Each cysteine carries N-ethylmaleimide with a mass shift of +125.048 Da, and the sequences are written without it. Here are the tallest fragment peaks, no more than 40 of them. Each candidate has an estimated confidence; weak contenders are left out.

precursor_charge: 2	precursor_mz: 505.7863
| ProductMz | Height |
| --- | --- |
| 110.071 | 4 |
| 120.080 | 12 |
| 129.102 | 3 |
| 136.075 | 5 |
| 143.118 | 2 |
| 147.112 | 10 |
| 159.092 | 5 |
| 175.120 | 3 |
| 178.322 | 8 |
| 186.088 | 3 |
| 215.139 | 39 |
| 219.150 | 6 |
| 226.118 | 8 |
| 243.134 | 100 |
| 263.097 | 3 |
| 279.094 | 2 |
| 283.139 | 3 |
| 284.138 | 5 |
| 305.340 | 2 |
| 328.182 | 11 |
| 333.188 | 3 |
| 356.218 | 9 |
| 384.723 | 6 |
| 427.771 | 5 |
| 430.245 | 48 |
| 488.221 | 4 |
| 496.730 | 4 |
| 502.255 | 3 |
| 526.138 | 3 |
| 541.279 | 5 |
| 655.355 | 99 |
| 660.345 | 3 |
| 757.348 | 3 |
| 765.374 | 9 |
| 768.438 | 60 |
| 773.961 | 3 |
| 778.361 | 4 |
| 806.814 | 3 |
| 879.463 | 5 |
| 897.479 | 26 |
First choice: IEIPQPWK
Chance of being right: 0.99
Modified residues: none
Error: -1.6 ppm
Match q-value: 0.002
Observed mass: 1009.558 Da
Residues whose order the peaks leave open: P4-Q5
Peak labels: 129.10 y(1)-H2O, 147.11 y(1), 159.09 immonium W, 215.14 a(2), 226.12 int. PQ, 243.13 b(2), 284.14 int. PW, 328.18 y(5)²⁺, 333.19 y(2), 356.22 b(3), 384.72 y(6)²⁺, 430.25 y(3), 541.28 y(4)-NH3, 655.36 y(5), 768.44 y(6), 879.46 y(7)-H2O, 897.48 y(7)

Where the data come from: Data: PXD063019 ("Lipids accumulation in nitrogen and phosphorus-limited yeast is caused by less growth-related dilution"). Species listed for the study: Yarrowia lipolytica and Rhodotorula toruloides. The sample was digested using trypsin. The fragmentation method was HCD.